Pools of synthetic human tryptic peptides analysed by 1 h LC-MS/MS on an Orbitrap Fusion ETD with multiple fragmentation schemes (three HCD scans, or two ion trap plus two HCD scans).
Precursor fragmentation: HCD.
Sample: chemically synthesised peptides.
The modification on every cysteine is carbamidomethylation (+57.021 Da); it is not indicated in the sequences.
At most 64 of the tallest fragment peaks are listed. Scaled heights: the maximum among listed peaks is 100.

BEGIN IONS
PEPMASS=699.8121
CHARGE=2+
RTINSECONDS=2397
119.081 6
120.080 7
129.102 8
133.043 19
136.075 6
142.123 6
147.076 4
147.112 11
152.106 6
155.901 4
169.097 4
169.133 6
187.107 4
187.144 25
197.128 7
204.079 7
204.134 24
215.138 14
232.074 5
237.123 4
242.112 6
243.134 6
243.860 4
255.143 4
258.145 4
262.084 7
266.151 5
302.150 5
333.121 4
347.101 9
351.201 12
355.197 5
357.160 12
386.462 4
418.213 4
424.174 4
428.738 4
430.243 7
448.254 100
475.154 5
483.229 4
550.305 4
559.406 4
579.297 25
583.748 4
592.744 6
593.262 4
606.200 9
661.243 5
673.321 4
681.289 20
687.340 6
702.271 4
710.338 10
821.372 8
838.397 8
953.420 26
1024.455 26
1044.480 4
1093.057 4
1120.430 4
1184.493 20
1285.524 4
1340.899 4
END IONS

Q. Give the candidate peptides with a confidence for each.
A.
#1 LTCADQMMPFGK: 99%

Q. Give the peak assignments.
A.
  120.080 Imm-F
  129.102 y1-H2O
  133.043 Imm-C(cam)
  147.112 y1
  187.107 y2-NH3
  187.144 a2
  197.128 b2-H2O
  204.079 internal CA-CO
  204.134 y2
  215.138 b2
  232.074 internal CA
  262.084 internal TC
  302.150 internal PFG
  333.121 internal TCA
  347.101 internal CAD
  351.201 y3
  357.160 b3-H2O
  430.243 y4-H2O
  448.254 y4
  579.297 y5
  592.744 y10^2
  710.338 y6
  821.372 y7-NH3
  838.397 y7
  953.420 y8
  1024.455 y9
  1184.493 y10
  1285.524 y11

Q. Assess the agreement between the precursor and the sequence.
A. A theoretical m/z of 699.8144 puts the error at -3.2 ppm.

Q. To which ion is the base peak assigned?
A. The identity of the m/z 448.254 peak is y4: the last 4 residues (PFGK), charge 1+.